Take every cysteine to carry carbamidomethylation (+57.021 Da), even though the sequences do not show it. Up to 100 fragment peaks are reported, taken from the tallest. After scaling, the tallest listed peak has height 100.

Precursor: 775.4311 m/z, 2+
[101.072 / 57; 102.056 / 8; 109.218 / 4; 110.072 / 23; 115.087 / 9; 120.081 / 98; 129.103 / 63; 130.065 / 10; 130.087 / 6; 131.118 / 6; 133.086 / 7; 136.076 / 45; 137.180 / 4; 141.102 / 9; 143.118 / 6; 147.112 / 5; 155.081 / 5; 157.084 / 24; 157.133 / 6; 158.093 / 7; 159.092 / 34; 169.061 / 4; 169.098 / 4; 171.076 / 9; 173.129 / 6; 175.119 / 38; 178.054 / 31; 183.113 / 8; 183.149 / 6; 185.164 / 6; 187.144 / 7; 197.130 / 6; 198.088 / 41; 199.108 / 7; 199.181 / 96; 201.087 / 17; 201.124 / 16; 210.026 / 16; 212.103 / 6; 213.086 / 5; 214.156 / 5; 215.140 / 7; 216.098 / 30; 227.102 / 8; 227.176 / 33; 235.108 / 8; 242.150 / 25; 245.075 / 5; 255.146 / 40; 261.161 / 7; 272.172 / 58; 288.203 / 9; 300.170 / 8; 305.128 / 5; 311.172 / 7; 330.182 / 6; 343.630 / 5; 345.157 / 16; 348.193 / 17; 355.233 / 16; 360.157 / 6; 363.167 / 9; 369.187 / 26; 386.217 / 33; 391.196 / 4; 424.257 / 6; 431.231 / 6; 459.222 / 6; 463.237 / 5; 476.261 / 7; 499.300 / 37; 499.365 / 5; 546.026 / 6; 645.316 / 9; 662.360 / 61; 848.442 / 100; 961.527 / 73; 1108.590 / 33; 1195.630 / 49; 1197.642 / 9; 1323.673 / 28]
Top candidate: IIQSFLWYLNPR
Confidence in the match: 99%
Mods: none | Formula: C76H112N18O17 | Monoisotopic mass: 1548.8453 Da | Bond coverage: 10 of 11 | Protein's organism: Homo sapiens | Precursor neutral mass: 1548.848 Da | Stretches of unproven order: none
Explained peaks:
101.072 imm(Q)
120.081 imm(F)
136.076 imm(Y)
158.093 y1-NH3+
159.092 imm(W)
175.119 y1+
198.088 int(QS-H2O)
199.181 a2+
212.103 int(NP)
214.156 int(IQ-CO)
216.098 int(QS)
227.176 b2+
235.108 int(SF)
242.150 int(IQ)
255.146 y2-NH3+
261.161 int(FL)
272.172 y2+
300.170 int(LW)
330.182 int(SFL-H2O)
345.157 int(QSF-H2O)
348.193 int(SFL)
355.233 b3+
363.167 int(QSF)
369.187 y3-NH3+
386.217 y3+
391.196 int(YLN)
424.257 b4-H2O+
463.237 int(LWY)
499.300 y4+
662.360 y5+
848.442 y6+
961.527 y7+
1108.590 y8+
1195.630 y9+
1323.673 y10+

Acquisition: The origin of the sample is Homo sapiens. Conditions of this sample: material: peripheral blood mononuclear cells; treatment: inflammatory stimulation plus dexamethasone; extract: cytoplasmic proteins. Protease: trypsin. The fragmentation method was HCD.